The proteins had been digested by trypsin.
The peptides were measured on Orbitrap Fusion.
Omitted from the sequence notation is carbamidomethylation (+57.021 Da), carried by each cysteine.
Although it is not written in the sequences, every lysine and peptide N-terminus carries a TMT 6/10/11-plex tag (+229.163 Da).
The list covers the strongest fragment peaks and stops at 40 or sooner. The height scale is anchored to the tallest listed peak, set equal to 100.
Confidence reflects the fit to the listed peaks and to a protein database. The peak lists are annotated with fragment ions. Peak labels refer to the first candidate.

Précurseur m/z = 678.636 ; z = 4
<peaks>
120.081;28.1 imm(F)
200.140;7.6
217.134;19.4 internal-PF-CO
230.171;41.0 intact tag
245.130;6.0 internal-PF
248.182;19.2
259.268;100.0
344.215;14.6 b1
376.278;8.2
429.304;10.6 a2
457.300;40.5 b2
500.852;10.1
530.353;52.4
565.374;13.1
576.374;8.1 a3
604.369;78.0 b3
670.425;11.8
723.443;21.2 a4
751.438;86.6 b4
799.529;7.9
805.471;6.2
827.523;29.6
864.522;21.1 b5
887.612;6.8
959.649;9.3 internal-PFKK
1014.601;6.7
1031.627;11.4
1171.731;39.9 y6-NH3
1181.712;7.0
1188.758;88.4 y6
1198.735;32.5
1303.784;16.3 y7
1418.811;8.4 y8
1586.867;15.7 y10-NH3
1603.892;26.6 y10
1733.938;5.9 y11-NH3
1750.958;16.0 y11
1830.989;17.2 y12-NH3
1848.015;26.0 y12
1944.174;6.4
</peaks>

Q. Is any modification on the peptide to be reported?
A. No, nothing to report.

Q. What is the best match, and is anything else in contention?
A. NIFFIPFGQDDPFKKPN (very high)

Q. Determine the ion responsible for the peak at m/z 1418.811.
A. What appears at m/z 1418.811 is y8, namely the last 8 residues (DDPFKKPN), charge 1+.

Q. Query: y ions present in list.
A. y6, y7, y8, y10, y11 and y12.